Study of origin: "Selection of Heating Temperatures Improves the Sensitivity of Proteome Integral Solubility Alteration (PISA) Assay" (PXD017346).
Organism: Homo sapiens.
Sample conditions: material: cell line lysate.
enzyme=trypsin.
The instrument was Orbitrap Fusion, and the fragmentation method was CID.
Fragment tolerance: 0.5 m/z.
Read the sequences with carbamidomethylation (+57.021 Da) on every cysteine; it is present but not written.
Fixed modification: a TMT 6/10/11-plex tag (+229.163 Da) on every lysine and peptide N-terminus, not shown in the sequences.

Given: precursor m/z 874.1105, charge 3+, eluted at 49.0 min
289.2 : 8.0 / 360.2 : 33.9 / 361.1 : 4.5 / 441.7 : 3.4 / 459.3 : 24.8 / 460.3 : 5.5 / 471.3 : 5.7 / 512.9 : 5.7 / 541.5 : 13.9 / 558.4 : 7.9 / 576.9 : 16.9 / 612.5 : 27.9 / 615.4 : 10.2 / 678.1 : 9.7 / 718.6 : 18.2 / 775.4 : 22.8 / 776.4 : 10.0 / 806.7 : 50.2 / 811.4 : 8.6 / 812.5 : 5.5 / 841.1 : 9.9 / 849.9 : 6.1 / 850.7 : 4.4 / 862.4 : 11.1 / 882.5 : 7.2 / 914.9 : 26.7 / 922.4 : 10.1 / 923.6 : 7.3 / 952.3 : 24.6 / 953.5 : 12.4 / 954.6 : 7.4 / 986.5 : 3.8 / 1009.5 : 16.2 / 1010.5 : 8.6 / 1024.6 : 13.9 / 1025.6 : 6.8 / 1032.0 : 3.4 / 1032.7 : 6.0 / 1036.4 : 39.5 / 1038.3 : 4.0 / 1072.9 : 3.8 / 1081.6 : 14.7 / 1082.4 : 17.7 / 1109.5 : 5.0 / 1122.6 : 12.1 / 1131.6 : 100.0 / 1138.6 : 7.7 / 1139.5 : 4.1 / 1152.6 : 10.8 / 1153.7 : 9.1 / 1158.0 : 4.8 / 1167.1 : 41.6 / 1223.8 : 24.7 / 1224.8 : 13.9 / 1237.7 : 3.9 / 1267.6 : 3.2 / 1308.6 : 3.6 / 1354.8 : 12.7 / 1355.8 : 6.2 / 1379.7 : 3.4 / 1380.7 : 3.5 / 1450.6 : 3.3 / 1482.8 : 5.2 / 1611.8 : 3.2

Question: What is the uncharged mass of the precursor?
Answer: Using (m/z − 1.00728) × 3, the mass is 2619.310 Da.

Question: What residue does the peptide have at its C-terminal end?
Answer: R = arginine.

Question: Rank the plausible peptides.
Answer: GALGSPVAAAGAAMQESFGCVVANR
Probability correct: 0.99

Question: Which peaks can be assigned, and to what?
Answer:
y2+: 289.2
y3+: 360.2
y3+ M+1: 361.1
y4+: 459.3
y4+ M+1: 460.3
b3+: 471.3
b11++ or y5-NH3+: 541.5
y5+: 558.4
b12++: 576.9
b13++: 612.5
b5+: 615.4
b14++: 678.1
y6+: 718.6
y7+: 775.4
y7+ M+1: 776.4
b16++: 806.7
b7+: 811.4
b7+ M+1: 812.5
b17-H2O++: 841.1
b17++: 849.9
b8+: 882.5
y8+: 922.4
b19++: 952.3
y9+: 1009.5
y9+ M+1: 1010.5
b10+: 1024.6
b10+ M+1: 1025.6
b20++: 1032.0
b11+: 1081.6
y10+: 1138.6
y10+ M+1: 1139.5
b12+: 1152.6
b12+ M+1: 1153.7
b13+ or b24++: 1223.8
b14+: 1354.8
b14+ M+1: 1355.8
y12-H2O+: 1379.7
y12-NH3+: 1380.7
y13-H2O+: 1450.6
b15+: 1482.8
b16+: 1611.8

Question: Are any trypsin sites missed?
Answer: No.